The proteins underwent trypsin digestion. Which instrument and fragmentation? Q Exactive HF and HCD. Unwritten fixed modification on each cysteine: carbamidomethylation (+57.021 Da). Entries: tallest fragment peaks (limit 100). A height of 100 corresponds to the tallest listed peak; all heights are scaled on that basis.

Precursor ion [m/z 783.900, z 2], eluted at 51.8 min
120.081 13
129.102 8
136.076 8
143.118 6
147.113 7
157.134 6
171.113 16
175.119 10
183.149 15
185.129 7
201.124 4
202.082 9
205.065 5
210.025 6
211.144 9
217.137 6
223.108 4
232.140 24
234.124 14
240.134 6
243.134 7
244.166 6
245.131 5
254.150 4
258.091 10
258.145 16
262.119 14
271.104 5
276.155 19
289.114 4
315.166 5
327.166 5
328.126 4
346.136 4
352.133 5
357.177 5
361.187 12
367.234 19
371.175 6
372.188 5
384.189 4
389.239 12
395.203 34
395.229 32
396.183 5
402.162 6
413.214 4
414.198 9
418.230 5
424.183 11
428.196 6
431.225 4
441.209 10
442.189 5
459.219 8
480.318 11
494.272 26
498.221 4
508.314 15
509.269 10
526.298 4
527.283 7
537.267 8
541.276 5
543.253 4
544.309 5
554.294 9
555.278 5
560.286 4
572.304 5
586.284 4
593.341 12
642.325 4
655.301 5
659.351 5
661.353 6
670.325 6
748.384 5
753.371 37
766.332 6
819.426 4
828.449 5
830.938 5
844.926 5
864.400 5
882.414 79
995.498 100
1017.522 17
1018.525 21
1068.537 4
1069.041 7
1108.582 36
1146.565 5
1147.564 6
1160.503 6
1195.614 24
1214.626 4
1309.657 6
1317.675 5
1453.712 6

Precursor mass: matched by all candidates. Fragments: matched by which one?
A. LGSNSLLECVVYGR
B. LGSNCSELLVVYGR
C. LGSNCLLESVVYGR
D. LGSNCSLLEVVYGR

It is A, LGSNSLLECVVYGR. Matches among the b and y ions: 17 for A, 11 for B, 11 for C and 12 for D.

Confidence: 0.99
Interpreted peaks: 136.076 imm. Y, 143.118 a2, 171.113 b2, 175.119 y1, 201.124 int SL, 202.082 int SN, 232.140 y2, 240.134 b3-H2O, 243.134 int LE, 258.145 b3, 271.104 int SNS-H2O, 289.114 int SNS, 315.166 int NSL, 346.136 int GSNS, 372.188 b4, 395.203 y3, 431.225 a5, 441.209 b5-H2O, 442.189 b5-NH3, 459.219 b5, 494.272 y4, 544.309 a6, 554.294 b6-H2O, 555.278 b6-NH3, 572.304 b6, 593.341 y5, 753.371 y6, 864.400 y7-H2O, 882.414 y7, 995.498 y8, 1108.582 y9, 1195.614 y10, 1309.657 y11, 1453.712 y13
Likely co-fragmented peptide: NFVAAGVPCLGIEPTASTAAAAEK [z=3] - 147.113 y1, 262.119 b2, 276.155 y2, 361.187 b3, 418.230 y4, 560.286 b6, 659.351 b7, 661.353 y7, 748.384 y8, 819.426 y9, 1017.522 y11, 1146.565 y12